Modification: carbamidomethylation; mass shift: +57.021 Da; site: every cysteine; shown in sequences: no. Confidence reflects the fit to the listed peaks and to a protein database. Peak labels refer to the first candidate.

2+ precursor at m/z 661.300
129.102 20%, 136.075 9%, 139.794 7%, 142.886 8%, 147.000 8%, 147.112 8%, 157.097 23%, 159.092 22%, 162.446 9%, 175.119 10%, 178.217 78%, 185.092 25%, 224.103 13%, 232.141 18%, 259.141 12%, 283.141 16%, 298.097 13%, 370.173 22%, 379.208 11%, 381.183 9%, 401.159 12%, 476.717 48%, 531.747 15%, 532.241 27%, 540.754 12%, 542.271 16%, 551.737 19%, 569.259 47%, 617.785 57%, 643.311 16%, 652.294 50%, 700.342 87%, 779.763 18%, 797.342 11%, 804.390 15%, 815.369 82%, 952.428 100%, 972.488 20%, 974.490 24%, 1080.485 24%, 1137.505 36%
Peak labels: 175.119 (y1) | 232.141 (y2) | 379.208 (y3) | 542.271 (y4) | 700.342 (y6) | 815.369 (y7) | 952.428 (y8) | 476.717 (y8²⁺) | 1080.485 (y9) | 540.754 (y9²⁺) | 1137.505 (y10) | 569.259 (y10²⁺) | 617.785 (y11²⁺) | 185.092 (b2) | 370.173 (b4) | 531.747 (y9-H2O²⁺) | 532.241 (y9-NH3²⁺) | 224.103 (b3-H2O) | 157.097 (a2) | 652.294 (prec-H2O²⁺) | 283.141 (internal PGQ) | 136.075 (immonium Y)
Top hit: SPGQHDGTYFGR (confidence 99%)
PTMs: none
Bonds covered: 10 of 11
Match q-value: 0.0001

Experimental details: Derived from Macaca mulatta. Sample details: material: depleted plasma; health: cortical injury of primary motor cortex; time: 14 days after injury (before second infusion). Cleavage enzyme: trypsin. Acquisition details: instrument Orbitrap Fusion Lumos, fragmentation HCD.